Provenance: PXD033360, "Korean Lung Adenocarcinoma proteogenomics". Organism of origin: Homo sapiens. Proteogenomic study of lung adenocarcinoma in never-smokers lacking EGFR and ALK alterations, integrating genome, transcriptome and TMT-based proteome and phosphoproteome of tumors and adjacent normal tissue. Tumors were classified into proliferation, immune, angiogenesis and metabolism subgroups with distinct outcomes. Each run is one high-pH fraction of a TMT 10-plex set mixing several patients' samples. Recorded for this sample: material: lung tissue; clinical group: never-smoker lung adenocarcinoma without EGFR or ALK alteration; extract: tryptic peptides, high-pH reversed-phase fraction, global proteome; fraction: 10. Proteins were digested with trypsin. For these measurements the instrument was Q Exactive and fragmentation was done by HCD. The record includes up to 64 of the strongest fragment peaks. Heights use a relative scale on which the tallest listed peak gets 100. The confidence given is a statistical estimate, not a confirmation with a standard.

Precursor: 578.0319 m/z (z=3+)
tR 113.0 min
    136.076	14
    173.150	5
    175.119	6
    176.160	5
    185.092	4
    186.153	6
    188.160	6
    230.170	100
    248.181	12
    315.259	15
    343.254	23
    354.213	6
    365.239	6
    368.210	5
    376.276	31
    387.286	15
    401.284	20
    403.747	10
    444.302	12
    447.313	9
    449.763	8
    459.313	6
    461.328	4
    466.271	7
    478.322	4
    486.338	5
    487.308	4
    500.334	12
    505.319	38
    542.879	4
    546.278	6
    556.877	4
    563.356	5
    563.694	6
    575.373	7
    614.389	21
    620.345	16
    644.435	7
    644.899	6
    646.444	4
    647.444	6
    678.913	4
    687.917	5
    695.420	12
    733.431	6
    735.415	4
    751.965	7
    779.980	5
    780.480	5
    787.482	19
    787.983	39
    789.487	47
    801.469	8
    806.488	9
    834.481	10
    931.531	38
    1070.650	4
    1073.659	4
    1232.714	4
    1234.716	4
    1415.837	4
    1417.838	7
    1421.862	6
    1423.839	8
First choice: (+229.16)-ITK(+229.16)PTIDEK(+229.16) (prob. 0.99)
Elemental formula: C70[13C]12H141N14[15N]3O22; Theoretical neutral mass: 1731.0751 Da; Precursor mass error: -0.7 ppm; Explained intensity: 50%; Source protein: Eukaryotic translation initiation factor 4 gamma 3 (EIF4G3, O43432); Organism: Homo sapiens; Precursor neutral mass: 1731.074 Da
Ion assignments:
    136.076	14 [unknown]
    173.150	5 [unknown]
    175.119	6 [unknown]
    176.160	5 [unknown]
    185.092	4 [unknown]
    186.153	6 [unknown]
    188.160	6 [unknown]
    230.170	100 [whole tag]
    248.181	12 [unknown]
    315.259	15 [a_1]
    343.254	23 [b_1]
    354.213	6 [unknown]
    365.239	6 [unknown]
    368.210	5 [unknown]
    376.276	31 [y_1]
    387.286	15 [unknown]
    401.284	20 [b_3^2]
    403.747	10 [unknown]
    444.302	12 [b_2]
    447.313	9 [unknown]
    449.763	8 [unknown]
    459.313	6 [unknown]
    461.328	4 [unknown]
    466.271	7 [y_6^2]
    478.322	4 [unknown]
    486.338	5 [unknown]
    487.308	4 [y_2-H2O]
    500.334	12 [b_5^2]
    505.319	38 [y_2]
    542.879	4 [unknown]
    546.278	6 [unknown]
    556.877	4 [b_6^2]
    563.356	5 [unknown]
    563.694	6 [unknown]
    575.373	7 [unknown]
    614.389	21 [b_7^2]
    620.345	16 [y_3]
    644.435	7 [unknown]
    644.899	6 [y_7^2]
    646.444	4 [unknown]
    647.444	6 [unknown]
    678.913	4 [b_8^2]
    687.917	5 [unknown]
    695.420	12 [y_8^2]
    733.431	6 [y_4]
    735.415	4 [unknown]
    751.965	7 [unknown]
    779.980	5 [unknown]
    780.480	5 [unknown]
    787.482	19 [unknown]
    787.983	39 [unknown]
    789.487	47 [unknown]
    801.469	8 [unknown]
    806.488	9 [unknown]
    834.481	10 [y_5]
    931.531	38 [y_6]
    1070.650	4 [unknown]
    1073.659	4 [unknown]
    1232.714	4 [unknown]
    1234.716	4 [unknown]
    1415.837	4 [unknown]
    1417.838	7 [unknown]
    1421.862	6 [unknown]
    1423.839	8 [unknown]